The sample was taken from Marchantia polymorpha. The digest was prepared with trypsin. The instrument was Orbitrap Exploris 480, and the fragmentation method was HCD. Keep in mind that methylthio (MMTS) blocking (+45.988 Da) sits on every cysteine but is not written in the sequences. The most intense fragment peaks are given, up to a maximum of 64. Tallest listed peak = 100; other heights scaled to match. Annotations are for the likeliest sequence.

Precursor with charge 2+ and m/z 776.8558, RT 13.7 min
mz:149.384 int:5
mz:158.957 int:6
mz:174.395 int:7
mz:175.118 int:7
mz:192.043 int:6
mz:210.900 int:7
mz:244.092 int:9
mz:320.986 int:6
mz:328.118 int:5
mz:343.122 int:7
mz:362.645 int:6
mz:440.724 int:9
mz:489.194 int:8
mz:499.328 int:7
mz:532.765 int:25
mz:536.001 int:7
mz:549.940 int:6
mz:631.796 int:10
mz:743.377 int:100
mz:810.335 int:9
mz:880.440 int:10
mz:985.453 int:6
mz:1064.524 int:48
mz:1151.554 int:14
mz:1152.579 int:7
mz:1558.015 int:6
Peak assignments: {"175.12": "y1 +R", "743.38": "y7", "880.44": "y8 +H", "440.72": "y8^2+", "1064.52": "y10 +PS", "532.77": "y10^2+", "1151.55": "y11 +S", "489.19": "b5", "810.34": "b8 +PSH", "631.80": "y12-NH3^2+", "244.09": "internal-DQ"}
Proposed peptides:
#1 SADQSPSHPTGNQAR - 0.90
Mods: none
Monoisotopic mass: 1551.7026 Da
Precursor error: -3.6 ppm
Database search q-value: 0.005
Neutral mass: 1551.697 Da
Specificity: one end was not made by the enzyme
Stretches of unproven order: S1-Q4, P6-S7, P9-A14